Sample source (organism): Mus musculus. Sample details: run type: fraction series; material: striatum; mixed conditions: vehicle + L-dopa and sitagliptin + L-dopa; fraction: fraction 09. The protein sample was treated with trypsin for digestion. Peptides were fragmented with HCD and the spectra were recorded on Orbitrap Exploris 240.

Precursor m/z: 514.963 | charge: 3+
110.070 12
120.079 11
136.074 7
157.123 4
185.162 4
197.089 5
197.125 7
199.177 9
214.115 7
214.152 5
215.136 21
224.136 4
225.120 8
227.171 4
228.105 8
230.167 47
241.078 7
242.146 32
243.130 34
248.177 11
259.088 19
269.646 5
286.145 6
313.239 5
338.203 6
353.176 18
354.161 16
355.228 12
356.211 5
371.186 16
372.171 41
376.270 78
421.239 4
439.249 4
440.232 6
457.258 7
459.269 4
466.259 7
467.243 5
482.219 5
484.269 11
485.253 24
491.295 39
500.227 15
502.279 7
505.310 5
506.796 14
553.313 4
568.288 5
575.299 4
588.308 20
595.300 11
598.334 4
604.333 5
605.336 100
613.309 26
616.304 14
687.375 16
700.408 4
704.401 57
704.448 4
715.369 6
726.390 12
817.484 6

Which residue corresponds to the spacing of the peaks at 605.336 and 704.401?
For a gap of 99.065, the match is valine (V), with residue mass 99.068.

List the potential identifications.
  IEELQLIVNDK(+229.16), high, 99%

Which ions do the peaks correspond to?
LI-CO internal = 199.177; VN internal = 214.115; LQ-CO internal = 214.152; a2 = 215.136; b2-H2O = 225.120; LI internal = 227.171; tag ion = 230.167; EE-H2O internal = 241.078; LQ internal = 242.146; b2 = 243.130; EE internal = 259.088; ELQ-H2O internal = 353.176; b3-H2O = 354.161; LQL internal = 355.228; ELQ internal = 371.186; b3 = 372.171; y1 = 376.270; a4 = 457.258; b4-H2O = 467.243; ELQL internal = 484.269; b4 = 485.253; y2 = 491.295; EELQ internal = 500.227; y3-NH3 = 588.308; b5-H2O = 595.300; y3 = 605.336; b5 = 613.309; y4-NH3 = 687.375; y4 = 704.401; b6 = 726.390; y5 = 817.484

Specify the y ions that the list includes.
y1, y2, y3, y4 and y5.